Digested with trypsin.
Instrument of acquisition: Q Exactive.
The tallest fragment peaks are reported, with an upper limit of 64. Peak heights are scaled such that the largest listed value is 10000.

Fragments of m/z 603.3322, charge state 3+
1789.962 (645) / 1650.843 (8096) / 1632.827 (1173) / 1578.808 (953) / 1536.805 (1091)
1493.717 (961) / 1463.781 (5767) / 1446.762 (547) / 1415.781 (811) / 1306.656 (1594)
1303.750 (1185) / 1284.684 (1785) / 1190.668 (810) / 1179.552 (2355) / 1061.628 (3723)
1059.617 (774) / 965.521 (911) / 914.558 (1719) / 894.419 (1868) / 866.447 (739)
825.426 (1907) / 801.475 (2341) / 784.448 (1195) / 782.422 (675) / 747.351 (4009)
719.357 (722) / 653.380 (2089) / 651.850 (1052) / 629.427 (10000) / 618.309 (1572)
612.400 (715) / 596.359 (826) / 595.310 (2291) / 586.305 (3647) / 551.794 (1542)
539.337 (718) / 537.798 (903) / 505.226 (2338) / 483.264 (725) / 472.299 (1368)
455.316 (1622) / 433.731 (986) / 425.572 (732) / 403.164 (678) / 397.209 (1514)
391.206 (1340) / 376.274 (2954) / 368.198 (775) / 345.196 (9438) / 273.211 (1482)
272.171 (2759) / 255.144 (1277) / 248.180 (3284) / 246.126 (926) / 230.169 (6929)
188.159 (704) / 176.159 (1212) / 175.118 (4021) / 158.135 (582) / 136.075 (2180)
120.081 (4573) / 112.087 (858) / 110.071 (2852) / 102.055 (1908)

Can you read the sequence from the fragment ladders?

Neutral mass 1806.975 Da (precursor m/z 603.3322, 3+).

y series, C-terminal end first, starting from the mass of water plus a proton (19.018):
y1 175.118: +156.100 = R
y2 272.171: +97.053 = P
y3 629.427: +357.256 = K(+229.16)
y5 801.475: +172.048 = a gap that could be D + G
y6 914.558: +113.083 = L/I
y7 1061.628: +147.070 = F
y8 1190.668: +129.040 = E
y9 1303.750: +113.082 = L/I
y10 1463.781: +160.031 = C(+57.02)
Taking the last y ion from MH+ leaves 344.20 = tentatively D, after taking off the terminal +229.16

b series from the N-terminal end, starting value H+ (1.007):
b1 345.196: +344.189 = tentatively D, after taking off the terminal +229.16
b2 505.226: +160.030 = C(+57.02)
b3 618.309: +113.083 = L/I
b4 747.351: +129.042 = E
b5 894.419: +147.068 = F
b? 1179.552: +285.133 = a gap that could be E + R, or V + W
b? 1536.805: +357.253 = K(+229.16)
Final b -> MH+ less water: 253.17 = a gap that could be P + R

Together the steps give [gap 344.189]C[Carbamidomethyl]LEFL[gap 172.048]K[TMT6plex]PR, with each open stretch written as its mass. Read L as L or I.

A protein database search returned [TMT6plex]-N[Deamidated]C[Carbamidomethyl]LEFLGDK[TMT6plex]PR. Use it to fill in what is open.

344.189 = [TMT6plex]-N[Deamidated] (calculated 344.190)
172.048 = GD (calculated 172.048)
The peptide's calculated mass is 1806.970 Da.

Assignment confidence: high, 99%
What each peak is:
ion	m/z
y1	175.118
y2	272.171
y3	629.427
y5	801.475
y6	914.558
y7	1061.628
y8	1190.668
y9	1303.750
y10	1463.781
b1	345.196
b2	505.226
b3	618.309
b4	747.351
b5	894.419
b8	1179.552
b9	1536.805
y2-NH3	255.144
y3-NH3	612.400
y5-NH3	784.448
y10-NH3	1446.762
a4	719.357
internal C[Carbamidomethyl]LE	403.164
internal K[TMT6plex]P	455.316
imm E	102.055
imm R-NH3	112.087
imm F	120.081
cleaved tag	230.169